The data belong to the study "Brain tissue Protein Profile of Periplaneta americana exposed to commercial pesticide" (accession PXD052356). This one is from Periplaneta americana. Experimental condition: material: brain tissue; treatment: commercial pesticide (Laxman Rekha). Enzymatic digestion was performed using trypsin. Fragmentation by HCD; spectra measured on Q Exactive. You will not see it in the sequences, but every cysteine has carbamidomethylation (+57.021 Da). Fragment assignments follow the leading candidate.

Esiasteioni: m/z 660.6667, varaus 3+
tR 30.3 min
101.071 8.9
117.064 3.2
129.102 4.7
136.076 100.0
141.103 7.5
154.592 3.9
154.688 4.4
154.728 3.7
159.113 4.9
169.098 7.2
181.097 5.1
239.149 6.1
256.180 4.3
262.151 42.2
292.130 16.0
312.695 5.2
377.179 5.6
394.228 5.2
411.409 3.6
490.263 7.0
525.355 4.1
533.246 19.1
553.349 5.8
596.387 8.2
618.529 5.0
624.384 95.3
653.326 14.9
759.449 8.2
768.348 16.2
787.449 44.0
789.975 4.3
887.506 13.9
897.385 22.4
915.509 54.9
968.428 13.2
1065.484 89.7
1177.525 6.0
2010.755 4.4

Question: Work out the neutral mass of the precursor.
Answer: Using (m/z − 1.00728) × 3, the mass is 1978.978 Da.

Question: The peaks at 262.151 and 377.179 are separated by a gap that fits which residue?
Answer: Observed 115.028, residue mass 115.027, matched to asparagine (N) with deamidation.

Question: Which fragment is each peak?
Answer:
* 136.076 = imm. Y
* 624.384 = b6
* 1065.484 = y9
* 915.509 = b8
* 787.449 = b7
* 262.151 = y2
* 533.246 = y9^2+
* 768.348 = y6
* 292.130 = int YQ
* 653.326 = y5
* 887.506 = a8
* 968.428 = y8
* 101.071 = imm. Q
* 759.449 = a7
* 596.387 = a6
* 141.103 = int PA-CO
* 169.098 = int PA
* 490.263 = y4
* 239.149 = b2-NH3
* 553.349 = b5
* 377.179 = y3
* 312.695 = b6^2+
* 394.228 = b7^2+
* 256.180 = b2
* 525.355 = a5

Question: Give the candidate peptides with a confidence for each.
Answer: VRPSLAYQPAEDYLN(+0.98)SR
Est. probability: 0.99

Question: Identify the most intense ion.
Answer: Ion imm. Y is the peak at m/z 136.076: the immonium ion of tyrosine.